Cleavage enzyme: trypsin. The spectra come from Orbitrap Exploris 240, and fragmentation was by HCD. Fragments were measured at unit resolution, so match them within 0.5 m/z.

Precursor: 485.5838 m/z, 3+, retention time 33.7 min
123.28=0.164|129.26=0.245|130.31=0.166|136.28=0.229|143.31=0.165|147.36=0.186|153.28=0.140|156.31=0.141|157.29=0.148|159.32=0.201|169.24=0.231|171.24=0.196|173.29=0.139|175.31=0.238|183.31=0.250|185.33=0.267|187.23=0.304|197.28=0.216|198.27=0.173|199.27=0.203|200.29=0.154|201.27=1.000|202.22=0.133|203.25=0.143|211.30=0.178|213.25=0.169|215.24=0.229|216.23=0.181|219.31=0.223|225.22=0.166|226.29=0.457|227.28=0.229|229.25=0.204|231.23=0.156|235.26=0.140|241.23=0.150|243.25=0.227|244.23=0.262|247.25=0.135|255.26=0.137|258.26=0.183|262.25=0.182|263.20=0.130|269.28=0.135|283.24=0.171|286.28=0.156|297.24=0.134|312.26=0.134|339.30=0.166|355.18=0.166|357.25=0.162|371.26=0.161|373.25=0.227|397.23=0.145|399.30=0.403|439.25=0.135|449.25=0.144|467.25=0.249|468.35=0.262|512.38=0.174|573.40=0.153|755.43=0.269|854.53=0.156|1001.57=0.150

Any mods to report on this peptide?
No, none to report.

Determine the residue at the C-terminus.
The residue is arginine (R).

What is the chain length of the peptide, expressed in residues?
12 residues long.

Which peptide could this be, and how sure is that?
{"DLPQFVNEIHSR": "99%"}

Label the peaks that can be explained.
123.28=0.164 unknown|129.26=0.245 unknown|130.31=0.166 unknown|136.28=0.229 unknown|143.31=0.165 unknown|147.36=0.186 unknown|153.28=0.140 unknown|156.31=0.141 unknown|157.29=0.148 unknown|159.32=0.201 unknown|169.24=0.231 unknown|171.24=0.196 unknown|173.29=0.139 unknown|175.31=0.238 y1|183.31=0.250 unknown|185.33=0.267 unknown|187.23=0.304 unknown|197.28=0.216 unknown|198.27=0.173 unknown|199.27=0.203 unknown|200.29=0.154 unknown|201.27=1.000 a2|202.22=0.133 unknown|203.25=0.143 unknown|211.30=0.178 unknown|213.25=0.169 unknown|215.24=0.229 unknown|216.23=0.181 unknown|219.31=0.223 unknown|225.22=0.166 unknown|226.29=0.457 unknown|227.28=0.229 unknown|229.25=0.204 b2|231.23=0.156 unknown|235.26=0.140 unknown|241.23=0.150 unknown|243.25=0.227 unknown|244.23=0.262 y2-H2O|247.25=0.135 unknown|255.26=0.137 unknown|258.26=0.183 unknown|262.25=0.182 y2|263.20=0.130 unknown|269.28=0.135 unknown|283.24=0.171 unknown|286.28=0.156 unknown|297.24=0.134 unknown|312.26=0.134 unknown|339.30=0.166 unknown|355.18=0.166 unknown|357.25=0.162 unknown|371.26=0.161 unknown|373.25=0.227 unknown|397.23=0.145 unknown|399.30=0.403 y3|439.25=0.135 unknown|449.25=0.144 unknown|467.25=0.249 unknown|468.35=0.262 unknown|512.38=0.174 y4|573.40=0.153 unknown|755.43=0.269 y6|854.53=0.156 y7|1001.57=0.150 y8

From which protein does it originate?
Lysosomal alpha-glucosidase (LOC409365, A0A7M7R5S0), residues 458 to 469.

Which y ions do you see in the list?
y1, y2, y3, y4, y6, y7 and y8.

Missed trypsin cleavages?
No missed sites.

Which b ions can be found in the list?
b2.